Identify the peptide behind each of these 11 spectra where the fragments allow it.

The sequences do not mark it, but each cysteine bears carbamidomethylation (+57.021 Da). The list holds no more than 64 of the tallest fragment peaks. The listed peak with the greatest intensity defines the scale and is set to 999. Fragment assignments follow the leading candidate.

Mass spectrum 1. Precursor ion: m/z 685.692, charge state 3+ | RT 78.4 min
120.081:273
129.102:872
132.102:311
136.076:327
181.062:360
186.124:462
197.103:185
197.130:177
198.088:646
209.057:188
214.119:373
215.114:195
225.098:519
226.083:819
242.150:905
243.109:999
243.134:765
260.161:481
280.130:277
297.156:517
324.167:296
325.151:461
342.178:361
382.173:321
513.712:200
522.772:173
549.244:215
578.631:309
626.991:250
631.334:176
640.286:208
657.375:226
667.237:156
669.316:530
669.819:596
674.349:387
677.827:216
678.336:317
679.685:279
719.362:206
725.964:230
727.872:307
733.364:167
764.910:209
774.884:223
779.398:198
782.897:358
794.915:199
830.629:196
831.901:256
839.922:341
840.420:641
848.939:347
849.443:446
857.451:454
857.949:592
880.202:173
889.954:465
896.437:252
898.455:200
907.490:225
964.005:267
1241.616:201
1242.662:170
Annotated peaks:
  132.102 y1 +L
  260.161 y2 +Q
  764.910 y13^2
  857.451 y15^2 +GQ
  964.005 y17^2 +NV
  243.109 b2 +QN
  342.178 b3 +V
  898.455 b16^2
  242.150 y2-H2O
  243.134 y2-NH3
  225.098 b2-H2O
  226.083 b2-NH3
  324.167 b3-H2O
  325.151 b3-NH3
  382.173 b4-NH3
  669.316 b12-H2O^2
  733.364 b13-H2O^2
  782.897 b14-H2O^2
  839.922 b15-H2O^2
  215.114 a2
  679.685 precursor-H2O^3
  186.124 NV-CO internal
  214.119 NV internal
  669.819 b12-H2O^2 isotope
  840.420 b15-H2O^2 isotope
  857.949 y15^2 isotope
Candidate sequences: {"QNVGQSENRNIDKVNVQL": 0.90}
Molecular formula: C84H143N29O31; Bond coverage: 6 of 17; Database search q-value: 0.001

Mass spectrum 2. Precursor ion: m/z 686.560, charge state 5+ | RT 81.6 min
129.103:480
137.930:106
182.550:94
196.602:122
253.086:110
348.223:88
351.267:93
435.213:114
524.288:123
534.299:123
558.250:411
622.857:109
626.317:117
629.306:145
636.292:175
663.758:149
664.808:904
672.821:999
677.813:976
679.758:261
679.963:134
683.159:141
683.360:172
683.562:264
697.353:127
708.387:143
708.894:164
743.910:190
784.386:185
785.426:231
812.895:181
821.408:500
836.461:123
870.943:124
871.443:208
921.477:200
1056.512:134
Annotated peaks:
  626.317 y5
  697.353 y6 +A
  784.386 y7 +S
  821.408 y15^2
  870.943 y16^2 +V
  921.477 y17^2 +T
  708.387 b13^2
  743.910 b14^2 +A
  129.103 y1-H2O
  812.895 y15-NH3^2
  785.426 b15-H2O^2
  683.159 precursor-NH3^5
  683.360 precursor-NH3^5 isotope
  683.562 precursor-NH3^5 2nd isotope
  708.894 b13^2 isotope
  871.443 y16^2 isotope
Candidate sequences: {"DGKKVIDTTKDTLATTVDNTKKAAESAYNTTK": 0.90}
Molecular formula: C145H246N40O55; Bond coverage: 8 of 31; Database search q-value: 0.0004

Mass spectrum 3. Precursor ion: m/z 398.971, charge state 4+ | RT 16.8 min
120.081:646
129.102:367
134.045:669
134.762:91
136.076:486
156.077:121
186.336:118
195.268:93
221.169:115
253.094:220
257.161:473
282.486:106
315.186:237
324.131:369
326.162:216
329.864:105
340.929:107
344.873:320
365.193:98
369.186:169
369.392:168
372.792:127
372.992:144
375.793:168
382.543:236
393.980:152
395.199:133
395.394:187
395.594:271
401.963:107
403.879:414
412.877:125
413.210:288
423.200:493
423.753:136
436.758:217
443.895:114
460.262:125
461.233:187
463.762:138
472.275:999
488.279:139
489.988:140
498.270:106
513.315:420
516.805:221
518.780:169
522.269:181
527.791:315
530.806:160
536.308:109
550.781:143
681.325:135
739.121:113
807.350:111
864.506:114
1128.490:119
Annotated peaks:
  423.753 y8^2
  472.275 y9^2 +P
  315.186 y9^3
  536.308 y10^2 +Q
  253.094 b2 +DH
  324.131 b3 +A
  423.200 b4 +V
  522.269 b5 +V
  463.762 y9-NH3^2
  527.791 y10-NH3^2
  365.193 b7-H2O^2
Candidate sequences: {"DHAVVQPGTRSAKRA": 0.90}
Molecular formula: C66H113N25O21; Bond coverage: 6 of 14; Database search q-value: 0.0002

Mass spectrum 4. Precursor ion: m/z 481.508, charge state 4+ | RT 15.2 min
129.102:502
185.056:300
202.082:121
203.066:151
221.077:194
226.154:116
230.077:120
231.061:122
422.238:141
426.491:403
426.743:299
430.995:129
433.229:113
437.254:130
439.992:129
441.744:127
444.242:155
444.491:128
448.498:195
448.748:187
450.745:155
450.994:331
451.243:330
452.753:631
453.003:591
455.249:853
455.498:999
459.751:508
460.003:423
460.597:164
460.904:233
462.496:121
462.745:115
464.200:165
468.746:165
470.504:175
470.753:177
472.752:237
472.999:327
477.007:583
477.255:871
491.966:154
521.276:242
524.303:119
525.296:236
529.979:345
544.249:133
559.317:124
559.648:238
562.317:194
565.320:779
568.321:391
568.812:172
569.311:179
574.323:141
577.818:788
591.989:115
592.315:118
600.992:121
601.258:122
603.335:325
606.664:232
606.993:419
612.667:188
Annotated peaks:
  221.077 y2 +DS
  464.200 y4 +KD
  601.258 y5 +H
  521.276 y9^2
  577.818 y10^2 +L
  460.597 y12^3 +PK
  565.320 y15^3 +GRT
  603.335 y16^3 +N
  452.753 y16^4
  230.077 b2 +DN
  544.249 b5 +GRT
  441.744 b8^2 +PKL
  529.979 b14^3
  568.321 b15^3 +D
  606.664 b16^3 +D
  203.066 y2-H2O
  568.812 y10-H2O^2
  433.229 b8-NH3^2
  202.082 a2
  477.007 precursor-H2O^4
  477.255 precursor-NH3^4
  453.003 y16^4 isotope
  569.311 y10-H2O^2 isotope
  606.993 b16^3 isotope
Candidate sequences: {"DNGRTPKLGRVKHKDDS": 0.99}
Molecular formula: C79H135N29O27; Bond coverage: 10 of 16; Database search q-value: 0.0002

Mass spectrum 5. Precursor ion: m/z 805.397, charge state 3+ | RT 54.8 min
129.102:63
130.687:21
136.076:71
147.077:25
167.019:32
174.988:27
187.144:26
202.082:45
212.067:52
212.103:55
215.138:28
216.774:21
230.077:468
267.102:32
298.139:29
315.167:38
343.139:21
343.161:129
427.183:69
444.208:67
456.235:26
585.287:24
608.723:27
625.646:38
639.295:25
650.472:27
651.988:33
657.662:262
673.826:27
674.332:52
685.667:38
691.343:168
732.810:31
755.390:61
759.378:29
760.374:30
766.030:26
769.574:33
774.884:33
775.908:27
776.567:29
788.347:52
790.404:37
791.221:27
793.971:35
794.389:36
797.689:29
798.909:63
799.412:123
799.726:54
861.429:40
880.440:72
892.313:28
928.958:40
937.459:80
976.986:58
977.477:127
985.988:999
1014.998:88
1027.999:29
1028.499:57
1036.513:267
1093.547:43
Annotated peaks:
  691.343 y13^2
  755.390 y14^2 +K
  798.909 y15^2 +S
  880.440 y16^2 +Y
  937.459 y17^2 +N
  985.988 y18^2 +P
  1036.513 y19^2 +T
  230.077 b2 +DN
  343.161 b3 +I
  444.208 b4 +T
  976.986 y18-H2O^2
  977.477 y18-NH3^2
  1027.999 y19-NH3^2
  212.067 b2-H2O
  427.183 b4-NH3
  202.082 a2
  315.167 a3
  799.726 precursor-NH3^3
  187.144 IT-CO internal
  212.103 PN internal
  215.138 IT internal
  136.076 immonium Y
  1028.499 y19-NH3^2 isotope
Candidate sequences: {"DNITPNYSKGASIERSTFNSRG": 0.90}
Molecular formula: C101H160N32O37; Bond coverage: 8 of 21; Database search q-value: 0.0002

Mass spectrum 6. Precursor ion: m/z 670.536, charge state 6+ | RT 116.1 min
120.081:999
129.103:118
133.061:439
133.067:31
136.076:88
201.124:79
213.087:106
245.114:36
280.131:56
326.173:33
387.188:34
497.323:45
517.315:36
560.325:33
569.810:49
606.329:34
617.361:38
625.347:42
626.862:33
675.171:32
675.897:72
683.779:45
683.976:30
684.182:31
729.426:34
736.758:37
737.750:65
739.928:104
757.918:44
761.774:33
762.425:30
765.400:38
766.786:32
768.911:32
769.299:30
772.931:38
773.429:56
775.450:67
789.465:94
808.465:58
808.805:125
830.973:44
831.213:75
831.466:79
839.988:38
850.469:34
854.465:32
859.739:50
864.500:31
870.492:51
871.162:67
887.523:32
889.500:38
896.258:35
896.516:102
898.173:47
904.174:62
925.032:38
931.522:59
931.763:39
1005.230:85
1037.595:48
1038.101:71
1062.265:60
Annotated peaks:
  133.061 y1 +N
  280.131 y2 +F
  497.323 b9^2
  675.897 b12^2 +EEV
  739.928 b13^2 +Q
  789.465 b14^2 +V
  839.988 b15^2 +T
  560.325 b15^3
  896.516 b16^2 +L
  925.032 b17^2 +G
  1037.595 b19^2 +PQ
  737.750 b20^3 +H
  775.450 b21^3 +L
  808.465 b22^3 +V
  870.492 b24^3 +GE
  904.174 b25^3 +T
  1005.230 b28^3 +VFG
  617.361 b11-H2O^2
  830.973 b15-H2O^2
  831.466 b15-NH3^2
  887.523 b16-H2O^2
  201.124 VT internal
  387.188 KEE internal
  120.081 immonium F
  808.805 b22^3 isotope
  1038.101 b19^2 isotope
Candidate sequences: {"APRKNKVAKEEVQVTLGPQHLVGETVFGVAHIFASFN": 0.90}
Molecular formula: C183H289N51O51; Bond coverage: 16 of 36; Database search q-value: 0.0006

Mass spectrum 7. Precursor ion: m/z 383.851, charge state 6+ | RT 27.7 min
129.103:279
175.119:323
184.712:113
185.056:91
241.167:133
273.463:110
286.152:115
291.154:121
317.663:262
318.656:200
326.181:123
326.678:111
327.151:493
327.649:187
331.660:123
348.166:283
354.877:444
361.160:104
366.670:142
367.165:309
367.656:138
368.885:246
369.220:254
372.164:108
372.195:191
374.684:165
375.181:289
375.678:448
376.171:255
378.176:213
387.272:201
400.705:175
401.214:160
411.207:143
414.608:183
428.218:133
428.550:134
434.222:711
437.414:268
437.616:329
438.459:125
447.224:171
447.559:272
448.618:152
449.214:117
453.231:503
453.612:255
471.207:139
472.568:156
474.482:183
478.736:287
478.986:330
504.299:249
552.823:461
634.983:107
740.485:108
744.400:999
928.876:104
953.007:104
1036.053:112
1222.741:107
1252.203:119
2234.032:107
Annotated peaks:
  175.119 y1 +R
  401.214 y3 +PE
  400.705 y6^2 +NRE
  291.154 y7^3 +A
  372.195 y9^3 +RS
  434.222 y10^3 +W
  453.231 y11^3 +G
  378.176 b6^2
  471.207 b8^2 +EG
  286.152 y2-H2O
Candidate sequences: {"DDRPRDEGGWRSANREPER": 0.90}
Molecular formula: C92H144N36O34; Bond coverage: 8 of 18; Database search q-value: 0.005

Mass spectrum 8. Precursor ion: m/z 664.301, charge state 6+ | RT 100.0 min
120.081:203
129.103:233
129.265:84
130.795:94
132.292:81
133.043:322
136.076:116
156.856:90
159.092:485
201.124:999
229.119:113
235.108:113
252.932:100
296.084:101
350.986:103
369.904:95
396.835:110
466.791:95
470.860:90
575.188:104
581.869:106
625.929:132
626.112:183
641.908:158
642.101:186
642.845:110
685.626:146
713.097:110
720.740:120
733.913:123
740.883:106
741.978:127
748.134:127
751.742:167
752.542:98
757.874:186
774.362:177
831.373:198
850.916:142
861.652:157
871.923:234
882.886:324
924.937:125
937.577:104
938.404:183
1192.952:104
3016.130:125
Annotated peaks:
  831.373 y6
  774.362 y13^2
  882.886 y15^2 +GC
  229.119 b2 +DL
  871.923 b15^2
  938.404 y16-NH3^2
  201.124 a2
  133.043 immonium C(cam)
  136.076 immonium Y
  159.092 immonium W
Candidate sequences: {"DLCAVCHQVVRGLYAWCQGCSHGGHLQHMRAWM": 0.60, "something else": 0.40}

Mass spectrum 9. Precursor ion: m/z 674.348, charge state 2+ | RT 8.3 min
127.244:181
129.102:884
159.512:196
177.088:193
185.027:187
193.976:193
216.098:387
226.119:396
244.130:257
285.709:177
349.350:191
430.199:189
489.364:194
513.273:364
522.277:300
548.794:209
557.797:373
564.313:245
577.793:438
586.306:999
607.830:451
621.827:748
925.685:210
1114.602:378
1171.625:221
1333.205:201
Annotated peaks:
  177.088 y2 +AS
  244.130 b2 +DK
  522.277 b9^2
  1114.602 b10 +A
  557.797 b10^2
  1171.625 b11 +G
  586.306 b11^2
  621.827 b12^2 +A
  216.098 y3-H2O
  607.830 y12-H2O^2
  226.119 b2-H2O
  513.273 b9-H2O^2
  548.794 b10-H2O^2
  577.793 b11-NH3^2
Candidate sequences: {"DKKKVENNSAGAS": 0.90}
Molecular formula: C54H94N18O22; Bond coverage: 5 of 12; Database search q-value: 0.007

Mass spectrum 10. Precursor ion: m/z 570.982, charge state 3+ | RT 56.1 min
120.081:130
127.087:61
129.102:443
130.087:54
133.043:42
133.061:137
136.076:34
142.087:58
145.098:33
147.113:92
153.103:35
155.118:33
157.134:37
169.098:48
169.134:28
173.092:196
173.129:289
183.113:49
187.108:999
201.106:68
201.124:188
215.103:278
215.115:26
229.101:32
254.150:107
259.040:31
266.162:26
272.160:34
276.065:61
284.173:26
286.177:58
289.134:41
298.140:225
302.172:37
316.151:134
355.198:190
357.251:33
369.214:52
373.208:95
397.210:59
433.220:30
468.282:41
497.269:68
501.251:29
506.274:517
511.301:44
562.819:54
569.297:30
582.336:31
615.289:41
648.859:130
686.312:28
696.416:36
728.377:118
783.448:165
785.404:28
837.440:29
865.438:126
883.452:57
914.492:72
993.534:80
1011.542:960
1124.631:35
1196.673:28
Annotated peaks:
  147.113 y1 +K
  284.173 y2 +H
  511.301 y4 +NI
  696.416 y6 +GK
  783.448 y7 +S
  914.492 y8 +M
  1011.542 y9 +P
  506.274 y9^2
  1124.631 y10 +I
  562.819 y10^2
  648.859 y12^2 +TA
  215.103 b2 +DV
  316.151 b3 +T
  129.102 y1-H2O
  130.087 y1-NH3
  266.162 y2-H2O
  993.534 y9-H2O
  497.269 y9-H2O^2
  298.140 b3-H2O
  397.210 b4-H2O
  569.297 b6-H2O
  187.108 a2
  145.098 TA-CO internal
  173.092 TA internal
  173.129 VT-CO internal
  183.113 VT-H2O internal
  201.106 PM-CO internal
  201.124 VT internal
  229.101 PM internal
  254.150 VTA-H2O internal
  272.160 VTA internal
  286.177 TAI internal
  302.172 TVT internal
  373.208 TVTA internal
  501.251 PMSGK internal
  615.289 PMSGKN internal
Candidate sequences: {"DVTVTAIPMSGKNIHK": 0.99}
Molecular formula: C74H127N21O23S; Bond coverage: 11 of 15; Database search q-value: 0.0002

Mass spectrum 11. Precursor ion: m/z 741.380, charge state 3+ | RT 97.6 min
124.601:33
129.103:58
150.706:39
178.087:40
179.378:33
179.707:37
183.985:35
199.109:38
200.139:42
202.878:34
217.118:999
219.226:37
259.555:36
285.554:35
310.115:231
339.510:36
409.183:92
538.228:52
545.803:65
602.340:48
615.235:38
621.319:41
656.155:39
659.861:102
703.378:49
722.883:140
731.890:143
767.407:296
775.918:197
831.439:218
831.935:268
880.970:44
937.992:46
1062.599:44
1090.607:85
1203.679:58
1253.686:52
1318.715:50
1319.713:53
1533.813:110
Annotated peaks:
  217.118 y2 +PT
  310.115 b3 +DGH
  409.183 b4 +V
  538.228 b5 +E
  1090.607 b10
  545.803 b10^2
  1203.679 b11 +L
  602.340 b11^2
  1318.715 b12 +D
  659.861 b12^2
  703.378 b13^2 +S
  731.890 b14^2 +G
  1533.813 b15 +A
  767.407 b15^2
  831.439 b16^2 +Q
  880.970 b17^2 +V
  937.992 b18^2 +N
  199.109 y2-H2O
  722.883 b14-H2O^2
  831.935 b16^2 isotope
  1319.713 b12 isotope
Candidate sequences: {"DGHVEVARLLLDSGAQVNMPT": 0.99}
Molecular formula: C94H156N28O32S; Bond coverage: 13 of 20; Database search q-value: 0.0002

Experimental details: Sample origin: Trichoplusia ni. Experimental condition: strain: High Five cells; material: purified recombinant human UBR4/KCMF1/CALM1 complex with copurified insect proteins; extract: HisTrap affinity and size-exclusion purification. Proteolytic enzyme: Asp-N. MS2 spectra: HCD, acquired on Orbitrap Exploris 480.